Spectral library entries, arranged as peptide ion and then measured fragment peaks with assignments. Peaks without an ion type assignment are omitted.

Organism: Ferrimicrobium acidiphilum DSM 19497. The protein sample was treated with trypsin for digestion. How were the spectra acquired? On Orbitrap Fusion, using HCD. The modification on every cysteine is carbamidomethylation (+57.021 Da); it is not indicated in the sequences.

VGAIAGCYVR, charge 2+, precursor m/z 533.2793
-----
966.48 | 0.27 y9
909.46 | 0.09 y8
838.42 | 0.28 y7
725.34 | 1.00 y6
654.30 | 0.59 y5
597.28 | 0.08 y4
341.22 | 0.04 b4
313.22 | 0.10 a4
313.19 | 0.06 internal GAIA
242.15 | 0.04 internal GAI
228.13 | 0.36 b3
185.13 | 0.04 internal AI
175.12 | 0.06 y1
157.13 | 0.10 internal AI-CO
157.10 | 0.17 b2
129.10 | 0.03 a2
-----
Chance of being right: 99%

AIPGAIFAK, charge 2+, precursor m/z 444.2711
-----
703.41 | 0.42 y7
606.36 | 0.18 y6
557.31 | 0.04 internal PGAIFA
549.34 | 0.04 y5
486.27 | 0.04 internal PGAIF
478.30 | 0.02 y4
365.22 | 0.05 y3
352.21 | 1.00 y7(2+)
339.20 | 0.05 b4
311.21 | 0.03 a4
226.12 | 0.03 internal PGA
218.15 | 0.01 y2
185.13 | 0.07 b2
157.13 | 0.29 a2
155.08 | 0.03 internal PG
147.11 | 0.04 y1
130.09 | 0.01 y1-NH3
129.10 | 0.02 y1-H2O
-----
Chance of being right: 99%